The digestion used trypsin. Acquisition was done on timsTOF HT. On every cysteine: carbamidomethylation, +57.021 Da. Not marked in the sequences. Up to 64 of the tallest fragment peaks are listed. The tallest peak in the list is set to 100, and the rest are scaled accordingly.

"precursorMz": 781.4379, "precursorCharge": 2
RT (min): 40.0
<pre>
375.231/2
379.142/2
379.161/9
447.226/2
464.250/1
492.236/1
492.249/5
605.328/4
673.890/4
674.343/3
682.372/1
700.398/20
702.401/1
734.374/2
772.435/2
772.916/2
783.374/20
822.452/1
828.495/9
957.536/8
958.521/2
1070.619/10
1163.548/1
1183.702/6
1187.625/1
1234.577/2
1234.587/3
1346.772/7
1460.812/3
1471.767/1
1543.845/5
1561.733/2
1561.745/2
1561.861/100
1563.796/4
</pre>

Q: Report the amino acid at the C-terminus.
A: Arginine [R].

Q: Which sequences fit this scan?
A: TNYILQ[+0.9840]KPLDLSR (0.99)

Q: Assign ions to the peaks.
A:
375.231 y3
700.398 y6
828.495 y7
957.536 y8
1070.619 y9
1183.702 y10
1346.772 y11
673.890 y11++
1460.812 y12
379.161 b3
492.249 b4
605.328 b5
734.374 b6
1187.625 b10
464.250 a4
772.435 precursor-H2O++
772.916 precursor-NH3++
1561.861 precursor

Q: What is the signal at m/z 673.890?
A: The annotation at m/z 673.890 is y11++, which stands for the last 11 residues (YILQKPLDLSR), charge 2+.

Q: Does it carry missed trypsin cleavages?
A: Count: 0.